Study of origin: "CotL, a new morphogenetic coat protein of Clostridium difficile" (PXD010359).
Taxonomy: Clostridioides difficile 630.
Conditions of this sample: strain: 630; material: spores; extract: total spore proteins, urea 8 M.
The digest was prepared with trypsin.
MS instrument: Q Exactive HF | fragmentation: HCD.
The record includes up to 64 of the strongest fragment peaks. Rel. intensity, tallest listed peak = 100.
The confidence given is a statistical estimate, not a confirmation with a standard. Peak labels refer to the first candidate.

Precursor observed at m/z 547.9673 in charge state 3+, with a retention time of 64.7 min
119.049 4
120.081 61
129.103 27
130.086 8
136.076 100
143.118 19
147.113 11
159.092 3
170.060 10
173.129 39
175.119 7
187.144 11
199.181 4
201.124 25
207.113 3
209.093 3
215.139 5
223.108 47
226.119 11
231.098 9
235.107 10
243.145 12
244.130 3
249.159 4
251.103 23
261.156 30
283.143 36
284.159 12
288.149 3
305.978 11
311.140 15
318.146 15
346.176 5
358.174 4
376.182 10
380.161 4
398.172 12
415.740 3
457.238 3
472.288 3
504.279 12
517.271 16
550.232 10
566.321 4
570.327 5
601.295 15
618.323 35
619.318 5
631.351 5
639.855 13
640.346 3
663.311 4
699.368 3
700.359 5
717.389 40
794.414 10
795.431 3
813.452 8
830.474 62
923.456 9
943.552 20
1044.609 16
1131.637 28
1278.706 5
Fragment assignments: y1 +K at 147.11 | y2 +N at 261.16 | y3 +D at 376.18 | y4 +K at 504.28 | y5 +N at 618.32 | y6 +V at 717.39 | y7 +L at 830.47 | y7 2+ at 415.74 | y8 +I at 943.55 | y8 2+ at 472.29 | y9 +T at 1044.61 | y10 +S at 1131.64 | y10 2+ at 566.32 | y11 +F at 1278.71 | y11 2+ at 639.86 | b2 +IS at 201.12 | y1-H2O at 129.10 | y1-NH3 at 130.09 | y2-H2O at 243.15 | y2-NH3 at 244.13 | y3-H2O at 358.17 | y5-NH3 at 601.30 | y6-NH3 at 700.36 | y7-NH3 at 813.45 | b3-H2O at 346.18 | b7-H2O at 794.41 | a2 at 173.13 | internal TI-CO at 187.14 | internal FS-CO at 207.11 | internal TI at 215.14 | internal SY-CO at 223.11 | internal FS at 235.11 | internal SY at 251.10 | internal YF-CO at 283.14 | internal YF at 311.14 | internal SYF-H2O at 380.16 | internal SYF at 398.17 | internal VNKD at 457.24 | imm. F at 120.08 | imm. Y at 136.08
Proposed sequence: ISYFSTILVNKDNK 99%
PTMs: none
Formula: C75H120N18O23
Error: +1.6 ppm
Matched intensity: 82%
Cleavages seen: 12 of 13